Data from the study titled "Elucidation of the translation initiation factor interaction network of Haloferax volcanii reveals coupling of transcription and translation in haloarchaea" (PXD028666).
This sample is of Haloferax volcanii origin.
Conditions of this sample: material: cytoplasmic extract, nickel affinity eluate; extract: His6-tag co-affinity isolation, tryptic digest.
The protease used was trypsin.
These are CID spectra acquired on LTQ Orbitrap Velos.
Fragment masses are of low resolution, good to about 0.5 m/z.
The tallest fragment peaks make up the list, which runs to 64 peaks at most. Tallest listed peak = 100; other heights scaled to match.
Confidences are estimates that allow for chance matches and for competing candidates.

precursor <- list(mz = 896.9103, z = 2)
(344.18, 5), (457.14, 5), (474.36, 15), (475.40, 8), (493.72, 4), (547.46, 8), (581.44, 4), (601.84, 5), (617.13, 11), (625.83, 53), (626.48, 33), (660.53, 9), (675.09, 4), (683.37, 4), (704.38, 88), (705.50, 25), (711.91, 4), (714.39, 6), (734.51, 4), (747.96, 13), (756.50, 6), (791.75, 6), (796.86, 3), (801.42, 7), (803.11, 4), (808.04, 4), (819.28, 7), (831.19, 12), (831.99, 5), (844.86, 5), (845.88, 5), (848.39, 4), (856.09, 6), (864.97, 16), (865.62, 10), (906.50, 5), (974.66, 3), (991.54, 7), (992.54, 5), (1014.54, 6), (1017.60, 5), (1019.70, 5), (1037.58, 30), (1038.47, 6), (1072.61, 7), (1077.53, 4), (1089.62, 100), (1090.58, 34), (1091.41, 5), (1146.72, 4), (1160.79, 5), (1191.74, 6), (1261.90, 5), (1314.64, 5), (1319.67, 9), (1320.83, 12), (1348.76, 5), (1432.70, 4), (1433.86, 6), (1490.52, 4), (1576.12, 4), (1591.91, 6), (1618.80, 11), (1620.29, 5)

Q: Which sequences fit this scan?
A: {"ALNEDGRMSDTELGER": "firm, 99%"}

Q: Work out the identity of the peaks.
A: 344.18 y3-17; 474.36 y4; 617.13 y11-18^2; 625.83 y11^2; 660.53 b12^2; 683.37 y12^2; 704.38 y6; 705.50 y6 13C; 747.96 y13^2; 756.50 b7; 801.42 y7-18; 906.50 y8; 974.66 b9; 1037.58 y9; 1038.47 y9 13C; 1072.61 b10-17; 1089.62 b10; 1090.58 b10 13C; 1319.67 b12; 1348.76 y12-17; 1432.70 b13; 1618.80 b15

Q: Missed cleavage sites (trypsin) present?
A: 1 missed: after R7.